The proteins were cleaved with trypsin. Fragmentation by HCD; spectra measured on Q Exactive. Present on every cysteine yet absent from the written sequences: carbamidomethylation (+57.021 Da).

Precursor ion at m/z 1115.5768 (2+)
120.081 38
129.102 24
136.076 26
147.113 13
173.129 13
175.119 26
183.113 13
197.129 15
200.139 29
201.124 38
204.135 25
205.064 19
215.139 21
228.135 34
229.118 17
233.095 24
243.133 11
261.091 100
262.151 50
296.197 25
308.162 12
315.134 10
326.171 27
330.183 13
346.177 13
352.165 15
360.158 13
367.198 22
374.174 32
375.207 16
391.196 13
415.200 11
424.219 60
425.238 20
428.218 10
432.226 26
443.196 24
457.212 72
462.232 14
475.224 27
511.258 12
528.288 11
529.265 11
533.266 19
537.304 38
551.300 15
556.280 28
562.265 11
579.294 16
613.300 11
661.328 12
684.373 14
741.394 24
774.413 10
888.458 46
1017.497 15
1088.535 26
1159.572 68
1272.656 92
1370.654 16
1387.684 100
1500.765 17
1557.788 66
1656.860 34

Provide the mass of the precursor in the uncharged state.
2229.139 Da. Working: subtract the proton mass 1.00728 from the m/z, then multiply by 2.

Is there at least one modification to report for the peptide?
No, nothing to report.

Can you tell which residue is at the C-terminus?
The residue is arginine (R).

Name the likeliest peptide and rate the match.
MELTVVGIDIAAENLQAAESR 0.99

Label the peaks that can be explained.
261.091 [b2]; 1387.684 [y13]; 1272.656 [y12]; 457.212 [b4-H2O]; 1159.572 [y11]; 1557.788 [y15]; 262.151 [y2]; 888.458 [y8]; 201.124 [int(TV)]; 228.135 [int(NL)]; 1656.860 [y16]; 374.174 [b3]; 200.139 [int(NL-CO)]; 556.280 [b5-H2O]; 475.224 [b4]; 175.119 [y1]; 1088.535 [y10]; 233.095 [a2]; 215.139 [int(LT)]; 533.266 [y5]; 229.118 [int(ID)]; 1500.765 [y14]; 1370.654 [y13-NH3]; 197.129 [int(LT-H2O)]; 1017.497 [y9]; 462.232 [y4]; 391.196 [y3]; 346.177 [a3]; 183.113 [int(TV-H2O)]; 173.129 [int(TV-CO)]; 661.328 [y6]; 243.133 [int(EL)]; 774.413 [y7]; 428.218 [int(AENL)]